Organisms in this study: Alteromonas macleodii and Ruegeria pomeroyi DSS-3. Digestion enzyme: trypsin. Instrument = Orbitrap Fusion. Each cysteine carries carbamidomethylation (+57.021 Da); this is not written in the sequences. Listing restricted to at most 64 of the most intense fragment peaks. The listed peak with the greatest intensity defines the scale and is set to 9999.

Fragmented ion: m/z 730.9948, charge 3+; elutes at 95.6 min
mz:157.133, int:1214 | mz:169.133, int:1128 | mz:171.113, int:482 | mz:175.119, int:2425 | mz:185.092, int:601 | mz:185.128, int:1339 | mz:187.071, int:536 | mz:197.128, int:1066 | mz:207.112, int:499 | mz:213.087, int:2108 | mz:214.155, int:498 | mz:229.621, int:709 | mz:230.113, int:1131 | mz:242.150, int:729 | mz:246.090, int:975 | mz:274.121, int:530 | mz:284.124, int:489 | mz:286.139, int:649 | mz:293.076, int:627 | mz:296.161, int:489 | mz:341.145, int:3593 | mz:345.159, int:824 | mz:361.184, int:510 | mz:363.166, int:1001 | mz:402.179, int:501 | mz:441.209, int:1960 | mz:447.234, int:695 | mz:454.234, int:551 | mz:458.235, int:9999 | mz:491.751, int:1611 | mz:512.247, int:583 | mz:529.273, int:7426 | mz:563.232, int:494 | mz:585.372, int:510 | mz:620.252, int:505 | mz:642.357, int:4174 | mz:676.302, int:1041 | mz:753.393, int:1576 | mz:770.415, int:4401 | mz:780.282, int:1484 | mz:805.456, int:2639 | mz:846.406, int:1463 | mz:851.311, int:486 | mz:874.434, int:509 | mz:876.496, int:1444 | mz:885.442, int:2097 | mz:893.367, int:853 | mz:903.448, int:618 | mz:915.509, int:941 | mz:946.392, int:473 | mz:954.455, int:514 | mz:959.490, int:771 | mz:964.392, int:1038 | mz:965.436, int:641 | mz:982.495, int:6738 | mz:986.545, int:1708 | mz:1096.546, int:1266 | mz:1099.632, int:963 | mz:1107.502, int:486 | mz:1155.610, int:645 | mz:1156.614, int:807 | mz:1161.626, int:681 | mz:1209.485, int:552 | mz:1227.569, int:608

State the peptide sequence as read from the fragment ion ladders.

The neutral mass of the precursor (m/z 730.9948, 3+) is 2189.963 Da.

y series from the C-terminal end, starting value H2O + H+ (19.018):
y1 175.119: +156.101 = R
y 361.184: +186.065 = tentatively W, or A + D, or E + G, order unknown
y 458.235: +97.051 = P
y 529.273: +71.038 = A
y 642.357: +113.084 = L/I
y 770.415: +128.058 = Q
y 885.442: +115.027 = D
y 982.495: +97.053 = P
y 1096.546: +114.051 = N
y 1227.569: +131.023 = M
Final y -> MH+: 963.40 = a gap that this step does not resolve

Series: b; read from: N-terminus; start: a proton (1.007):
b2 185.128: +184.121 = tentatively A + L/I, order unknown
b3 242.150: +57.022 = G
b4 402.179: +160.029 = C(+57.02)
b6 620.252: +218.073 = tentatively A + M(+15.99), or M + S, order unknown
b7 780.282: +160.030 = C(+57.02)
b8 893.367: +113.085 = L/I
b 1209.485: +316.118 = tentatively C(+57.02) + R, order unknown

Across the two ladders, b 893.367 to the complement of y 1227.569: 71.04 = A

So far the sequence reads {184.121}GC{218.073}CLAMNPDQLAP{186.065}R, with masses in place of the unread parts. L is written for L/I.

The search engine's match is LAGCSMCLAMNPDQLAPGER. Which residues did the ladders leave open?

LA accounts for the 184.121 gap (calc. 184.121).
SM accounts for the 218.073 gap (calc. 218.073).
GE accounts for the 186.065 gap (calc. 186.064).
Total: 2189.969 Da calculated, 2189.963 Da from the precursor.

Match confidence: confident
Annotated peaks: y1 at 175.119, y3 at 361.184, y4 at 458.235, y4^2 at 229.621, y5 at 529.273, y6 at 642.357, y7 at 770.415, y8 at 885.442, y9 at 982.495, y9^2 at 491.751, y10 at 1096.546, y11 at 1227.569, b2 at 185.128, b3 at 242.150, b4 at 402.179, b6 at 620.252, b7 at 780.282, b8 at 893.367, b11 at 1209.485, y4-NH3 at 441.209, y5-NH3 at 512.247, y7-NH3 at 753.393, b9-H2O at 946.392, a2 at 157.133, a3 at 214.155, int(PD-CO) at 185.092, int(GE) at 187.071, int(PD) at 213.087, int(MN) at 246.090, int(CL) at 274.121, int(PGE) at 284.124, int(PDQ) at 341.145, int(CLA) at 345.159